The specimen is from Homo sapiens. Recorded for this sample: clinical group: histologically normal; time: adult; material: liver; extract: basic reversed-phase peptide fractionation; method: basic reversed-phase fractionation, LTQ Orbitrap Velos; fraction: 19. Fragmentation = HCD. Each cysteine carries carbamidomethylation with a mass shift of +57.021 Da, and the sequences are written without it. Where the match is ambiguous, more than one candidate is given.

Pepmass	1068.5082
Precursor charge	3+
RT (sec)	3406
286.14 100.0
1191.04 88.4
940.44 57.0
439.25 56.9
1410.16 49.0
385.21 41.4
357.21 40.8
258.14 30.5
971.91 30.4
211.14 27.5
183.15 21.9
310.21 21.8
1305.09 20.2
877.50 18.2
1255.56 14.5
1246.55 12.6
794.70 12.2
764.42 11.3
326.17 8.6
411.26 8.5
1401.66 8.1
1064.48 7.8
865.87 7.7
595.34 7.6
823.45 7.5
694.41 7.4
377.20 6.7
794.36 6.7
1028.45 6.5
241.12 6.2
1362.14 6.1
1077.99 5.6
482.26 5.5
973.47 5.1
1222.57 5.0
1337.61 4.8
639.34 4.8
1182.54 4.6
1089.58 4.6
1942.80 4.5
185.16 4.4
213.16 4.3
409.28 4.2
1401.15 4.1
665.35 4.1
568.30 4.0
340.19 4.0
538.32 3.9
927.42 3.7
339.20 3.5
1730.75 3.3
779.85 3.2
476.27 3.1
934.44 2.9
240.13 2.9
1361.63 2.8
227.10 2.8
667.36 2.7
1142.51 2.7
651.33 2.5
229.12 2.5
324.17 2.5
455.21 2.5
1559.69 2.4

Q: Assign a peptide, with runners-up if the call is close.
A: N(deam)GLVPIVEPEVIPDGDHDLEHCQYVTEK
Assignment confidence: confident

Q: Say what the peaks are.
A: 377.20 (y3 +TEK); 476.27 (y4 +V); 639.34 (y5 +Y); 927.42 (y7 +CQ); 1064.48 (y8 +H); 779.85 (y12^2+); 1730.75 (y14 +GD); 865.87 (y14^2+); 1942.80 (y16 +PD); 971.91 (y16^2+); 1028.45 (y17^2+ +I); 1077.99 (y18^2+ +V); 1142.51 (y19^2+ +E); 1191.04 (y20^2+ +P); 1255.56 (y21^2+ +E); 1305.09 (y22^2+ +V); 1361.63 (y23^2+ +I); 1410.16 (y24^2+ +P); 973.47 (y25^3+ +V); 286.14 (b3 +N(deam)GL); 385.21 (b4 +V); 482.26 (b5 +P); 595.34 (b6 +I); 694.41 (b7 +V); 823.45 (b8 +E); 455.21 (y7-18^2+); 1246.55 (y21-18^2+); 1401.15 (y24-18^2+); 258.14 (a3); 357.21 (a4); 183.15 (internal PI-28); 185.16 (internal LV-28); 211.14 (internal PI); 213.16 (internal LV); 227.10 (internal EP); 229.12 (internal VE); 310.21 (internal LVP); 326.17 (internal VEP); 409.28 (internal VPIV); 439.25 (internal PIVE); 651.33 (internal PEVIPD); 665.35 (internal PIVEPE); 1362.14 (y23^2+ iso1)